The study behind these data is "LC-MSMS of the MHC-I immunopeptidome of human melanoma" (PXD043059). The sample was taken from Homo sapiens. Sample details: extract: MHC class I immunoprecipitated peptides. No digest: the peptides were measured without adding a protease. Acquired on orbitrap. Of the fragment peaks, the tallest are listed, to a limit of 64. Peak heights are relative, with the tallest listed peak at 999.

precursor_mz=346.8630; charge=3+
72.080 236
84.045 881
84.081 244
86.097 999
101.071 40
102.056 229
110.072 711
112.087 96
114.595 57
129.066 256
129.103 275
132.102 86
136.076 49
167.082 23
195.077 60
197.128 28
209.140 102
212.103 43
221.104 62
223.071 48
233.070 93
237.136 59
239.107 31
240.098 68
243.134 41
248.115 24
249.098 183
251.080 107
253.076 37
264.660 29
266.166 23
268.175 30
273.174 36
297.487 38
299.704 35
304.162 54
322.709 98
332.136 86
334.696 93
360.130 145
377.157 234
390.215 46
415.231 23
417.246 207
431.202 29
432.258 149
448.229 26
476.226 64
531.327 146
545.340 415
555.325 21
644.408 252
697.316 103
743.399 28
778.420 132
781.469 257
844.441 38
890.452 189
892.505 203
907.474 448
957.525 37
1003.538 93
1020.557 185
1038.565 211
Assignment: EQHVKREL (99%)
Mods: none; Precursor mass error: +5.2 ppm; Backbone bonds with an ion: 5 of 7; Protein: Golgin subfamily A member 2 (GOLGA2, Q08379); Precursor neutral mass: 1037.567 Da; Order not shown by the fragments: E1-Q2, R6-E7
What each peak is:
72.080	immonium V
84.045	immonium E-H2O
84.081	immonium K-NH3
86.097	immonium L/I
101.071	immonium Q
102.056	a1
110.072	immonium H
112.087	immonium R-NH3
132.102	y1
209.140	internal HV-CO
237.136	internal HV
239.107	b4-NH3^2+
240.098	b2-H2O
243.134	y2-H2O
264.660	y4-NH3^2+
273.174	y4^2+
322.709	y5^2+
377.157	b3-H2O
417.246	y3
476.226	b4-H2O
545.340	y4
644.408	y5
781.469	y6
890.452	b7-NH3
892.505	y7-NH3
907.474	b7
1038.565	p